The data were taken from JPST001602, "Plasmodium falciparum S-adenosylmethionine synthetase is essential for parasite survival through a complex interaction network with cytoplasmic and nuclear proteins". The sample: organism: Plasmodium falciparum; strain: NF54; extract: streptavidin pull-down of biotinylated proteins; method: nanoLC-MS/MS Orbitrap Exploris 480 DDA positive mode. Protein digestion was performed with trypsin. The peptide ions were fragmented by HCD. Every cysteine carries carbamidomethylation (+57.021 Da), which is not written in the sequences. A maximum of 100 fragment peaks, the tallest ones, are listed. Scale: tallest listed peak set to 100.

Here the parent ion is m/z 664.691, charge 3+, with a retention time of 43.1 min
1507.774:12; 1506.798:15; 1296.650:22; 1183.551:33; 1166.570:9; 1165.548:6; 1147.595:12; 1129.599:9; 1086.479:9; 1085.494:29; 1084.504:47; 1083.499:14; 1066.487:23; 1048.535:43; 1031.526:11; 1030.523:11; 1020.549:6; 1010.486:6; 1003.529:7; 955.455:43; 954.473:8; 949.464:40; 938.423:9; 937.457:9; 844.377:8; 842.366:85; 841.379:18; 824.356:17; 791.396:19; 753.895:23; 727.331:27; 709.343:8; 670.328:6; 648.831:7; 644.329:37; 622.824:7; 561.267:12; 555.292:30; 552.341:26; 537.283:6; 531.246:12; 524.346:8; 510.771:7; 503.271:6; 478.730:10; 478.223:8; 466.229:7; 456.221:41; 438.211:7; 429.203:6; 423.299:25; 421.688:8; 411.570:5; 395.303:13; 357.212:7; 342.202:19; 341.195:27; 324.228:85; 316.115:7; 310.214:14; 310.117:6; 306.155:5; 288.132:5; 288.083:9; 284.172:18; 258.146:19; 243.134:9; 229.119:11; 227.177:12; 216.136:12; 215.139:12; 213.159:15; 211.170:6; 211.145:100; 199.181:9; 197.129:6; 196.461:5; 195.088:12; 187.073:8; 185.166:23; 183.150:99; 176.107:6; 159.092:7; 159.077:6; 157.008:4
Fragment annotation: 1507.774 (y13); 258.146 (b2); 357.212 (b3); 1086.479 (b9); 1183.551 (b10); 1296.650 (b11); 648.831 (b11++); 1506.798 (b13); 753.895 (b13++); 1165.548 (b10-H2O)
Best hit: EKVQDIEDEPILPEIPK, probability 85%
PTMs: none
Calculated monoisotopic mass: 1991.0463 Da
Cleavages seen: 7 of 16